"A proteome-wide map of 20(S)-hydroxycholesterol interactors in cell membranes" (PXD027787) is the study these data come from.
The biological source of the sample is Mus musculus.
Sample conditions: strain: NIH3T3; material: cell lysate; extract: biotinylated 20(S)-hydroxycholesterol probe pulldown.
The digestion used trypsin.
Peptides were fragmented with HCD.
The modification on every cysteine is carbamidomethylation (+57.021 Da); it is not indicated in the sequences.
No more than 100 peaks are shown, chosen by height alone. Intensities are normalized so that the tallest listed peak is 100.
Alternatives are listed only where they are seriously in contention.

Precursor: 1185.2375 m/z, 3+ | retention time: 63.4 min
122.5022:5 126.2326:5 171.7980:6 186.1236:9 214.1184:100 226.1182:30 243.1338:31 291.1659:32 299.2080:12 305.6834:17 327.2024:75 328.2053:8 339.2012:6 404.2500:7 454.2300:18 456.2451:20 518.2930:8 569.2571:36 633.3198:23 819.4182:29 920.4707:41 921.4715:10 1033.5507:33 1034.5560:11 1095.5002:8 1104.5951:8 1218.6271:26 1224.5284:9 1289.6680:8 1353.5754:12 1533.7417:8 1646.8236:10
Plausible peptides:
#1 (+43.01)-GLLEPQIDDPDSNLEEVIDEANALTSVDNLGSK, probability 40%
Precursor neutral mass: 3552.691 Da
Annotation: y3 = 291.1659 | y4 = 404.2500 | y5 = 518.2930 | y6 = 633.3198 | y8 = 819.4182 | y9 = 920.4707 | y10 = 1033.5507 | y11 = 1104.5951 | y12 = 1218.6271 | y13 = 1289.6680 | y15 = 1533.7417 | y16 = 1646.8236 | b2 = 214.1184 | b3 = 327.2024 | b4 = 456.2451 | a2 = 186.1236 | a3 = 299.2080 | internal PQ = 226.1182 | internal LE = 243.1338 | internal PQI = 339.2012 | internal PQID = 454.2300 | internal PQIDD = 569.2571 | b3 13C = 328.2053 | y9 13C = 921.4715 | y10 13C = 1034.5560